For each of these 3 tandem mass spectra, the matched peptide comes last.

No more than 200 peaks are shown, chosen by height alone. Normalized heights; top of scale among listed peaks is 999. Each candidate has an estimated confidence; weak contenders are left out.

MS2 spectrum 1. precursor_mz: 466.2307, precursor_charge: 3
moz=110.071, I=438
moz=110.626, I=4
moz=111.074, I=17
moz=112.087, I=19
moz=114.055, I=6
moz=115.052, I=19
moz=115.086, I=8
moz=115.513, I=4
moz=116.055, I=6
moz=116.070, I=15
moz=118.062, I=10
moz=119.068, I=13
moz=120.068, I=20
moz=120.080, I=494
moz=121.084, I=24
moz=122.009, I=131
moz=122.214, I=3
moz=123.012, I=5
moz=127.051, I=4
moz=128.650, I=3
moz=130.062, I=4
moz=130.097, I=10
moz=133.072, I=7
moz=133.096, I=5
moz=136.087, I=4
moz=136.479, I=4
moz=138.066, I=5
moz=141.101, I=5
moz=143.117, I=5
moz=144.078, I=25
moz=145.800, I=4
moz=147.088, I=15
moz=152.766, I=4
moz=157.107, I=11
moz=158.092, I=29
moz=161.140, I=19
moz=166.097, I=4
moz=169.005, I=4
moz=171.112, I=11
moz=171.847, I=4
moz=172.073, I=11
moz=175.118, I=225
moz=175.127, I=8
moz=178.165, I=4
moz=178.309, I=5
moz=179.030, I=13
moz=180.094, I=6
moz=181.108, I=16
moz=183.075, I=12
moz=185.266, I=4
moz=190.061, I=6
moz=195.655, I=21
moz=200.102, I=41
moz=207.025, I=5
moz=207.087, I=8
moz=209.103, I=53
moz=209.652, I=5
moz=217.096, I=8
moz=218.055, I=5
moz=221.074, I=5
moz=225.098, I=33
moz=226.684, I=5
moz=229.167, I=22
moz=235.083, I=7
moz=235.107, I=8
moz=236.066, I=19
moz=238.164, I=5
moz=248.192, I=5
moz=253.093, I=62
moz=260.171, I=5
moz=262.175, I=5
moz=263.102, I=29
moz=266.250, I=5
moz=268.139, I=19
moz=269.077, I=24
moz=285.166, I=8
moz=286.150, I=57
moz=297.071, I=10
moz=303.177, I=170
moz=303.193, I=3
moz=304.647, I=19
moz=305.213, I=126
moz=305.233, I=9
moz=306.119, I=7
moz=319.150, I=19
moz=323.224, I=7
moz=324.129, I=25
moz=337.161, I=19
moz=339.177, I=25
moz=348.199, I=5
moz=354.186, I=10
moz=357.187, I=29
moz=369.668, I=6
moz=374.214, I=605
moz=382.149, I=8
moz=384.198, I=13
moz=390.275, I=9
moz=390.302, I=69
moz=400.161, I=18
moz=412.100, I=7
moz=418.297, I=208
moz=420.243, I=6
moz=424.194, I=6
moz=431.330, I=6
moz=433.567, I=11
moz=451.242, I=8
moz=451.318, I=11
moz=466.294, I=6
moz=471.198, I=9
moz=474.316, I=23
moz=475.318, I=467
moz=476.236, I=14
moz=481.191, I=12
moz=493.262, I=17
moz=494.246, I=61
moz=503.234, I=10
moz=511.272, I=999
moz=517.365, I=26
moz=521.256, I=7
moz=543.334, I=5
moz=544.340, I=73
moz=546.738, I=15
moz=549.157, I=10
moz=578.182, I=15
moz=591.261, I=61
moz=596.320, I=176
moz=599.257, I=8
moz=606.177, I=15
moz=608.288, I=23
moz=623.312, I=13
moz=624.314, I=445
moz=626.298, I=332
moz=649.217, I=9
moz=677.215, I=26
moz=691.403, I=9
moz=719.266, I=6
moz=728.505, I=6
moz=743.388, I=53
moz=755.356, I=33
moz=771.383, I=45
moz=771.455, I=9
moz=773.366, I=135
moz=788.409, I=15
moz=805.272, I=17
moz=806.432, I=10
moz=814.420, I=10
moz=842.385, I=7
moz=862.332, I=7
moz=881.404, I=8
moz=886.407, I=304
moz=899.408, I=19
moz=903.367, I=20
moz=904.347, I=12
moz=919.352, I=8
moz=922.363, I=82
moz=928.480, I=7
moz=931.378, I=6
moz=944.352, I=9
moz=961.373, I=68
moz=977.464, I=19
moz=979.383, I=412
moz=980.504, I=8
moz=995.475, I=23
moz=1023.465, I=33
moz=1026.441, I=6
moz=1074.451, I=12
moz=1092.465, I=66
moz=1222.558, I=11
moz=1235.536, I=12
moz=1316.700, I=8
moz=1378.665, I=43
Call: [+304.2071]-LGC[+45.9877]FDHAQR [0.90]
Marked peaks:
mz,ion
175.12,y1
303.18,y2
374.21,y3
511.27,y4
626.30,y5
773.37,y6
922.36,y7
979.38,y8
418.30,b1
475.32,b2
624.31,b3
771.38,b4
886.41,b5
1023.47,b6
1222.56,b8
157.11,y1-H2O
158.09,y1-NH3
285.17,y2-H2O
286.15,y2-NH3
357.19,y3-NH3
493.26,y4-H2O
494.25,y4-NH3
608.29,y5-H2O
304.65,y5-H2O++
755.36,y6-H2O
904.35,y7-H2O
961.37,y8-H2O
481.19,y8-H2O++
503.23,b6-H2O++
390.30,a1
596.32,a3
743.39,a4
995.48,a6
179.03,int GC[+45.9877]-CO
181.11,int HA-CO
200.10,int AQ
207.03,int GC[+45.9877]
209.10,int HA
225.10,int DH-CO
235.11,int FD-CO
253.09,int DH
263.10,int FD
269.08,int C[+45.9877]F-CO
297.07,int C[+45.9877]F
324.13,int DHA
337.16,int HAQ
400.16,int FDH
412.10,int C[+45.9877]FD
471.20,int FDHA
549.16,int C[+45.9877]FDH
110.07,immonium H
112.09,immonium R-NH3
120.08,immonium F
305.21,intact tag
111.07,immonium H iso1
121.08,immonium F iso1

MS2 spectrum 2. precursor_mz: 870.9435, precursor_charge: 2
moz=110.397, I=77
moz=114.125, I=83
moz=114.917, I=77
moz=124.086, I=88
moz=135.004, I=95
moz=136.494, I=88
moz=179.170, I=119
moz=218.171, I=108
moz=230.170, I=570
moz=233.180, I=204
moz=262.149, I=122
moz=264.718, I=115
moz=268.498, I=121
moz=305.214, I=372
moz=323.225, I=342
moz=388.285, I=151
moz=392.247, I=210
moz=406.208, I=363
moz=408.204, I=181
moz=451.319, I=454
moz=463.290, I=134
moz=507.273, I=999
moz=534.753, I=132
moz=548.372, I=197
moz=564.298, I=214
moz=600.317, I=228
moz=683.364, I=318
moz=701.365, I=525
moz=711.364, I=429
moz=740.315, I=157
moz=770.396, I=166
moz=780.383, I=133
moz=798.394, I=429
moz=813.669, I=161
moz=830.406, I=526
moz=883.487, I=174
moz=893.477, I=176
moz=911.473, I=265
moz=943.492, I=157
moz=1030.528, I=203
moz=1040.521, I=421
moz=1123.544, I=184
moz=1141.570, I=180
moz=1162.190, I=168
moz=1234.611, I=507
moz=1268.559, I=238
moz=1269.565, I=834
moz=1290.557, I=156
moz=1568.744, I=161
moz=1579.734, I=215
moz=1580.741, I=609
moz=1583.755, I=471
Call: [+304.2071]-SDGFSIETC[+45.9877]K[+304.2071] [0.90]
Marked peaks:
mz,ion
451.32,y1
600.32,y2
701.37,y3
830.41,y4
943.49,y5
1030.53,y6
1234.61,y8
392.25,b1
507.27,b2
564.30,b3
711.36,b4
798.39,b5
911.47,b6
1040.52,b7
1141.57,b8
1290.56,b9
780.38,b5-H2O
893.48,b6-H2O
683.36,a4
770.40,a5
883.49,a6
305.21,intact tag

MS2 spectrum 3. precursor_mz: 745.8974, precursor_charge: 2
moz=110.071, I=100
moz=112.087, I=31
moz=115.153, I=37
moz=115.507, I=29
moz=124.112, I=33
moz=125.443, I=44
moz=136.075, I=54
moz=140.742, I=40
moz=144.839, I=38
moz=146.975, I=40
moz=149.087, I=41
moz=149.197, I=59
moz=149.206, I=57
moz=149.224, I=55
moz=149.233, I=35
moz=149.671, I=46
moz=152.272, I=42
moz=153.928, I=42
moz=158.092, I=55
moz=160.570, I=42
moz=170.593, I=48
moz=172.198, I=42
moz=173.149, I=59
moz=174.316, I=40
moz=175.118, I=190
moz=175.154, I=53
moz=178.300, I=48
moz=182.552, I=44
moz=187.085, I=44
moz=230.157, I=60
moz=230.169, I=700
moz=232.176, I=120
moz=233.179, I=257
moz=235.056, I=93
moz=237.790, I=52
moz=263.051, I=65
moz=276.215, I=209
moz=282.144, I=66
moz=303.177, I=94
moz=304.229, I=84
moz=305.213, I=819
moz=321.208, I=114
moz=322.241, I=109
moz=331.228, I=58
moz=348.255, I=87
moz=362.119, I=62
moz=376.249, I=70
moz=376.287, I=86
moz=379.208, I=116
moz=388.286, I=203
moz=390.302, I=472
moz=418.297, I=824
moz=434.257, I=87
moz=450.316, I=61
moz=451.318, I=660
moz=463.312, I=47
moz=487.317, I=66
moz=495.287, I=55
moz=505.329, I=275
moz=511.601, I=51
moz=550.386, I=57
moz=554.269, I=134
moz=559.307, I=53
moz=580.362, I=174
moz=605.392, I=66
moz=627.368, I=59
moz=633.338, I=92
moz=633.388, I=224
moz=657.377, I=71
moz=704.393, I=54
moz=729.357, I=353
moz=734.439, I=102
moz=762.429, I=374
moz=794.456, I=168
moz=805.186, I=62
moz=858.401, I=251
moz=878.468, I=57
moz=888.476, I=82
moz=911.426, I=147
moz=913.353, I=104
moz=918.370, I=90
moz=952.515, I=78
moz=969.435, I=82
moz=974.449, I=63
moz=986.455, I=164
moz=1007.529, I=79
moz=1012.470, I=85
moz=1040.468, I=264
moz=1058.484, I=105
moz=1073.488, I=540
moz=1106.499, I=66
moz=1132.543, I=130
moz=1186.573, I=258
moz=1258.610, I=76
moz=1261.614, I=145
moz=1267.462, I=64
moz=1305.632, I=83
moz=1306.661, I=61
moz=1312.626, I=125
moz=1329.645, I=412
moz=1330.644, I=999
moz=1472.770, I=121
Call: [+304.2071]-LSQEC[+45.9877]EK[+304.2071] [0.90]
Marked peaks:
mz,ion
451.32,y1
580.36,y2
729.36,y3
858.40,y4
986.46,y5
1073.49,y6
418.30,b1
505.33,b2
633.39,b3
762.43,b4
911.43,b5
1040.47,b6
969.44,y5-NH3
487.32,b2-H2O
390.30,a1
605.39,a3
734.44,a4
1012.47,a6
305.21,intact tag

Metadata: Species of origin: Mus musculus. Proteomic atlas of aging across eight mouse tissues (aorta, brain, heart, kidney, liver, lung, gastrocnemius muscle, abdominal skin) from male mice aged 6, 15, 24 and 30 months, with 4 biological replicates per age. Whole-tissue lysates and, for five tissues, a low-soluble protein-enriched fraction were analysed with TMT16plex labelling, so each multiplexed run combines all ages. The digestion used trypsin. For these measurements the instrument was Orbitrap Fusion Lumos.